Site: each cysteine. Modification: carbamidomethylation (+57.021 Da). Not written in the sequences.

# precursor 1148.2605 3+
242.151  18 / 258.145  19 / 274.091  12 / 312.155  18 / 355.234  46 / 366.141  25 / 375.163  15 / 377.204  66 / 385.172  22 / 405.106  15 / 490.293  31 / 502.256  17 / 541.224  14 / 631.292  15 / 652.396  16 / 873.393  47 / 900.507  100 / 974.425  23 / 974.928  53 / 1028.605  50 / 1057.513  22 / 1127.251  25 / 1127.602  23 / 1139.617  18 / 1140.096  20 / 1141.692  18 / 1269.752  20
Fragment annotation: y3 = 377.20, y4 = 490.29, y8 = 900.51, y9 = 1028.61, y10 = 1141.69, y11 = 1269.75, y19^2 = 1139.62, b3 = 355.23, b15^2 = 974.43, y2-H2O = 258.15, internal LQ = 242.15, internal PDV = 312.16, b15^2 M+1 = 974.93
Sequence: ILQM[Oxidation]EEEYIHQLCEDIIQLKPDVVITEK
Match confidence: 90%
PTMs: oxidation on M4
Molecular formula: C152H248N36O50S2
Theoretical neutral mass: 3441.7411 Da
Error: +5.4 ppm
Explained intensity: 62%
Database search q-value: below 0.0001
Taxon: Mus musculus
Order not fixed by the main ion series: I1-Q3, M4-I9, H10-D15, P21-V24, T26-K28

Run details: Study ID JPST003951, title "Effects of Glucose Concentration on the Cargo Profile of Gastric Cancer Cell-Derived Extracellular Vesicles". The sample was taken from Mus musculus. EVs isolated from conditioned media of GAN-KP cells; proteins analysed by LC-MS/MS on a Q Exactive and searched against SwissProt Mus musculus. Conditions of this sample: strain: GAN-KP gastric cancer cells; material: extracellular vesicles from conditioned medium. Digestion enzyme: trypsin. MS instrument: Q Exactive.